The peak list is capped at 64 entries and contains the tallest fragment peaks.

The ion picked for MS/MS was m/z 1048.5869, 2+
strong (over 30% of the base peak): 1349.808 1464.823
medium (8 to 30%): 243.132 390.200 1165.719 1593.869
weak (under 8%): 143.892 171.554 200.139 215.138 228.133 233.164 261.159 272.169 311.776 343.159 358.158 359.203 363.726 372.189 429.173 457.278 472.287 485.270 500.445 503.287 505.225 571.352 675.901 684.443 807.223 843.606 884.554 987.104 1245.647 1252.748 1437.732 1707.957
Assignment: ELFIEDPSPAISILVLSPR, probability 99%
Modified residues: none
Elemental formula: C97H158N22O29
Monoisotopic mass: 2095.1565 Da
Share of listed intensity explained: 87%
Cleavages seen: 13 of 18
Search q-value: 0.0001
Neutral mass: 2095.159 Da
Ions assigned: 1349.808 is y13, 1464.823 is y14, 390.200 is b3, 1165.719 is y11, 243.132 is b2, 1593.869 is y15, 884.554 is y8, 359.203 is y3, 261.159 is internal LF, 472.287 is y4, 215.138 is a2, 233.164 is internal LF-CO, 1252.748 is y12, 372.189 is b3-H2O, 485.270 is b4-H2O, 684.443 is y6, 571.352 is y5, 503.287 is b4, 505.225 is internal FIED, 358.158 is internal IED, 272.169 is y2

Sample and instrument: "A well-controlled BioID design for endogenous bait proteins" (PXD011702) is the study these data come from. Species: Homo sapiens. The sample: strain: HCT116; material: cells; treatment: doxorubicin and biotin; dose: doxorubicin 1 µM; biotin 50 µM; time: 24 h; medium: McCoy's 5A with dialyzed FBS; extract: streptavidin enrichment of biotinylated proteins. Digestion of the proteins employed trypsin. Spectra from Q Exactive. Fragment m/z values are singly charged equivalents where a charge could be assigned, and as recorded otherwise.